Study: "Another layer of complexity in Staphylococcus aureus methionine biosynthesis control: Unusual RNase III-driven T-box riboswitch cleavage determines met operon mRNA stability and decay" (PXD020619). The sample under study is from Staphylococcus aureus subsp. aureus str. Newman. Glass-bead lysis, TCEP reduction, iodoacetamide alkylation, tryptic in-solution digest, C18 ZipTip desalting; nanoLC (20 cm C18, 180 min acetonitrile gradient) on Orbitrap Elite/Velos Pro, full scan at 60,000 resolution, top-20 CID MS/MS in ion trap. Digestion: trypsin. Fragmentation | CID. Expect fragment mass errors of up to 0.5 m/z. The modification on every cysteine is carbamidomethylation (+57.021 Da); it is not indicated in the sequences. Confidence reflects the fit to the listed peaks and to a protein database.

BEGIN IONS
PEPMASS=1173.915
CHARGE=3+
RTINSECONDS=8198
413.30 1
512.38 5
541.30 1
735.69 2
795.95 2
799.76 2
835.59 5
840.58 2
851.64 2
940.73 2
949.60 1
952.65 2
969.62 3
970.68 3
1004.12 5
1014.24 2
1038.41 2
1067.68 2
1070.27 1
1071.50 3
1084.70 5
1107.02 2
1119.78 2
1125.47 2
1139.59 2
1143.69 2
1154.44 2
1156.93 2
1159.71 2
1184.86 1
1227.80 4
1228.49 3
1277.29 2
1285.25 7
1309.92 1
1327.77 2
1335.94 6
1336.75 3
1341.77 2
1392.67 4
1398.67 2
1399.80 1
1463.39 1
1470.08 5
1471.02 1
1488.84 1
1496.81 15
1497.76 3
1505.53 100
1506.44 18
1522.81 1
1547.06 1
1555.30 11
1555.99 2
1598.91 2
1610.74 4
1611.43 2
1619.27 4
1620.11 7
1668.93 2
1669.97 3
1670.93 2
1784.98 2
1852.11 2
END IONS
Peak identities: b4 512.38, b7 851.64, y7 969.62, b9 1067.68, y28²⁺ 1619.27, b16 1852.11
First choice: FK(+8.01)EVPELTDEIANELDAEANTVNEYK(+8.01)ENLR(+10.01)
Est. probability: 0.90
Modified residues: a heavy SILAC label on K2, a heavy SILAC label on K26 and a heavy SILAC label on R30
Theoretical neutral mass: 3518.7263 Da
Intensity explained: 7%
Source protein: Trigger factor (tig, A0A0U1MN09)
Organism: Staphylococcus aureus
Order not fixed by the main ion series: F1-K2, E3-V4, P5-L7, T8-D9, E10-D16, A17-N23, E24-R30